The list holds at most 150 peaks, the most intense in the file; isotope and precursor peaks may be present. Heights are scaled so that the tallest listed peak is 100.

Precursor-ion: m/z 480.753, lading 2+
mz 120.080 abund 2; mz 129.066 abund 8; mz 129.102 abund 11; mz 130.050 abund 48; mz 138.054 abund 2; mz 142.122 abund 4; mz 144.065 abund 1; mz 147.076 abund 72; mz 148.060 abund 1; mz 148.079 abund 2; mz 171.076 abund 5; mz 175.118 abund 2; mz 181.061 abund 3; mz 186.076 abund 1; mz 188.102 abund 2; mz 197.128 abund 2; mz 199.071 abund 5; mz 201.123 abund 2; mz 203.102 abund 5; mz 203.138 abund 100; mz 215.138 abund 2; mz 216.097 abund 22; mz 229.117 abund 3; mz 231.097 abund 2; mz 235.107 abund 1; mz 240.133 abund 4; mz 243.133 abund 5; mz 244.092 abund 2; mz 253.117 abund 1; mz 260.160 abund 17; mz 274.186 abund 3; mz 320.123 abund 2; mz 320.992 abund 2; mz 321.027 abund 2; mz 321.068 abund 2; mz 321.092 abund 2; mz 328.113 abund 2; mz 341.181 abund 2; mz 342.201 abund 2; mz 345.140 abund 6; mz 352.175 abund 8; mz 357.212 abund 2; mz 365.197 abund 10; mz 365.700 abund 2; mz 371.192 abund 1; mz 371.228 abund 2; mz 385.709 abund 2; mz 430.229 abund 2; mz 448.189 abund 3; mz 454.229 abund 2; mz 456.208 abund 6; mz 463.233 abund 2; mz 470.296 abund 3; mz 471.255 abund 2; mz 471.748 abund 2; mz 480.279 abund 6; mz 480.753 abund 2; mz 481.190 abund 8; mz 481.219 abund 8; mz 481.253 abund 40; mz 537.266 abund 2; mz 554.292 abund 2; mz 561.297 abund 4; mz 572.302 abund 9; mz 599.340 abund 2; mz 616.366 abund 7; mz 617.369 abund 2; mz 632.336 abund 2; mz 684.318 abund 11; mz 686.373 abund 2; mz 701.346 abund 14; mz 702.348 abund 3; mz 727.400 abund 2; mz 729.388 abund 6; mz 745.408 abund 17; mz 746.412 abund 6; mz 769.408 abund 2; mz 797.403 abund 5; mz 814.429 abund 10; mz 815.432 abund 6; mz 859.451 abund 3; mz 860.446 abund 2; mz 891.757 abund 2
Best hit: TNEKVELQ
Est. probability: 0.99
Lower-ranked matches: none found
Mods: none; Molecular formula: C40H69N11O16; Theoretical neutral mass: 959.4924 Da; Explained intensity: 53%; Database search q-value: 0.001; Observed mass: 959.491 Da; Peptide ends: one end was not made by the enzyme
Fragment matches: 129.066 = y1-H2O; 130.050 = y1-NH3; 147.076 = y1; 148.079 = y1 iso1; 188.102 = a2; 199.071 = b2-NH3; 201.123 = int VE-CO; 216.097 = b2; 229.117 = int VE; 243.133 = y2-NH3; 244.092 = int NE; 260.160 = y2; 328.113 = b3-NH3; 342.201 = int VEL; 345.140 = b3; 357.212 = int EKV; 371.192 = y3-H2O; 430.229 = y7^2; 456.208 = b4-NH3; 470.296 = int KVEL; 471.255 = int NEKV; 471.748 = precursor-H2O^2; 480.753 = precursor^2; 554.292 = b5-H2O; 572.302 = b5; 599.340 = y5-NH3; 616.366 = y5; 617.369 = y5 iso1; 684.318 = b6-NH3; 701.346 = b6; 702.348 = b6 iso1; 727.400 = y6-H2O; 745.408 = y6; 746.412 = y6 iso1; 797.403 = b7-NH3; 814.429 = b7; 815.432 = b7 iso1; 859.451 = y7

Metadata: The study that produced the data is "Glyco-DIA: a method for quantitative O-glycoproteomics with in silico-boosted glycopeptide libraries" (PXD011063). Origin (species): Homo sapiens. Sample details: material: serum; depletion: top 12 abundant proteins depleted; extract: Jacalin lectin enrichment (T/Tn glycopeptides), high-pH fractionated. Peptides were generated by digestion with trypsin. Recorded with HCD fragmentation (instrument: Orbitrap Fusion).